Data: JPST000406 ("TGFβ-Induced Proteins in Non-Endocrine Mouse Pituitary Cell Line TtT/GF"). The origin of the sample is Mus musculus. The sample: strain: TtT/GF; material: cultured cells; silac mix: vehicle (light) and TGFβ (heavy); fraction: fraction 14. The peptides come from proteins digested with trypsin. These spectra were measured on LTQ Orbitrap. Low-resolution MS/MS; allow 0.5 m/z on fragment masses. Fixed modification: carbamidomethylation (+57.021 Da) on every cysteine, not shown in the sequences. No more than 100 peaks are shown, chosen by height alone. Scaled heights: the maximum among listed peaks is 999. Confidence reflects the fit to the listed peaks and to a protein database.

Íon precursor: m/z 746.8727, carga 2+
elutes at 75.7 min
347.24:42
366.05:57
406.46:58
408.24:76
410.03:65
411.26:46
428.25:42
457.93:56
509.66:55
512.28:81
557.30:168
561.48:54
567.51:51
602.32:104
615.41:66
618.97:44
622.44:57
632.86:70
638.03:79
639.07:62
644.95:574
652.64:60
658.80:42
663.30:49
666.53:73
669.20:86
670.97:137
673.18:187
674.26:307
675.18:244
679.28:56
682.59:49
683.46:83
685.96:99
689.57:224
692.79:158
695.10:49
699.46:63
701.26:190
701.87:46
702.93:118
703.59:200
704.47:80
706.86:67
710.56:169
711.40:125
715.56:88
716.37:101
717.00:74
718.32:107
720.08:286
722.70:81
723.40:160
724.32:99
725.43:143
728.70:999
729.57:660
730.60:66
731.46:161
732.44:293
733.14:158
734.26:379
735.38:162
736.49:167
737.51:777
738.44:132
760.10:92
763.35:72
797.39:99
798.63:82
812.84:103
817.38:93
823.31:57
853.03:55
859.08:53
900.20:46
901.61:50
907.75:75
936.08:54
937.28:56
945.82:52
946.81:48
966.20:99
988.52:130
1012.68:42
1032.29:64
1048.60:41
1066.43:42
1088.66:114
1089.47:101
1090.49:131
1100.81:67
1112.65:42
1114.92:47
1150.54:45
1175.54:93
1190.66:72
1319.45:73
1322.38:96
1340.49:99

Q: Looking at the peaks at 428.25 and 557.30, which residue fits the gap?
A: The spacing of 129.05 matches glutamate (E), whose residue mass is 129.04.

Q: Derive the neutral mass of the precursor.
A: 1491.731 Da; that is (m/z − 1.00728) times 2.

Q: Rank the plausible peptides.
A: {"GGSTTGSQFLEQFK(+6.02)": 0.99}

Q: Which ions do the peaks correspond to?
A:
737.51 precursor-H2O²⁺
557.30 y4
718.32 y13²⁺
1340.49 b13
1175.54 b12-H2O
817.38 y6
1190.66 y10
823.31 b9
428.25 y3
1048.60 b11-NH3

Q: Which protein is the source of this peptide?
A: Ubiquitin-associated protein 2-like (Ubap2l, Q80X50), residues 374 to 387 (shared; other genes: 1).

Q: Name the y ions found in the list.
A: y3, y4, y6, y10 and y13.

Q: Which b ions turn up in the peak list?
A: b9 and b13.